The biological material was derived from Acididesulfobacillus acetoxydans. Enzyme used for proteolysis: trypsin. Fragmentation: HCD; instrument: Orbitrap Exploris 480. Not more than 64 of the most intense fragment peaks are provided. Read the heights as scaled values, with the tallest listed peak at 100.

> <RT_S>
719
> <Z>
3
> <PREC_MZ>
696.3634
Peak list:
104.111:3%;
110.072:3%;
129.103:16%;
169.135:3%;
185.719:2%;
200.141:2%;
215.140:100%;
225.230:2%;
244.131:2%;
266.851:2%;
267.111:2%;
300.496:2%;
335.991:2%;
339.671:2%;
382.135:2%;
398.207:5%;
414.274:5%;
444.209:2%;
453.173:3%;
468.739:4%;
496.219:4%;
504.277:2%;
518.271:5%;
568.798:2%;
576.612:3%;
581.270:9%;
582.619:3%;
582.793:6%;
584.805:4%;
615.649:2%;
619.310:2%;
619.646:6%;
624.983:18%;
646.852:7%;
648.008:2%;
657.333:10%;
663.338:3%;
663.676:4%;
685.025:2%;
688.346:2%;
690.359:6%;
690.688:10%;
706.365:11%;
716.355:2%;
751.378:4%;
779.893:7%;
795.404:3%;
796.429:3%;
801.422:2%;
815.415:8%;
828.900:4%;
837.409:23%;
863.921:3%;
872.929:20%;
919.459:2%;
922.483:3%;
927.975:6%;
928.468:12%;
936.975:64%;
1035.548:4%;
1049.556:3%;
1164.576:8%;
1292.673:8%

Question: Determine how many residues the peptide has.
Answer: 18 residues.

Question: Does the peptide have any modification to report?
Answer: None to report.

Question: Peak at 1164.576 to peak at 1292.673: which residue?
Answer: A residue mass of 128.095, that of lysine (K), matches the observed gap of 128.097.

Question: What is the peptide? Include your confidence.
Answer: KDHDRVANVEKHEDAKPV, probability 0.99

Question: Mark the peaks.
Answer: 215.140 [y2] | 414.274 [y4] | 795.404 [y7] | 398.207 [y7^2] | 796.429 [y14^2] | 922.483 [y16^2] | 244.131 [b2] | 496.219 [b4] | 468.739 [b8^2] | 1035.548 [b9] | 518.271 [b9^2] | 1164.576 [b10] | 582.793 [b10^2] | 1292.673 [b11] | 646.852 [b11^2] | 779.893 [b13^2] | 837.409 [b14^2] | 872.929 [b15^2] | 936.975 [b16^2] | 706.365 [b12-18^2] | 828.900 [b14-17^2] | 863.921 [b15-18^2] | 927.975 [b16-18^2] | 928.468 [b16-17^2] | 690.359 [precursor-18^3] | 690.688 [precursor-17^3] | 200.141 [int. AK] | 267.111 [int. HE] | 382.135 [int. HED] | 444.209 [int. EDAK] | 453.173 [int. HEDA] | 110.072 [imm(H)]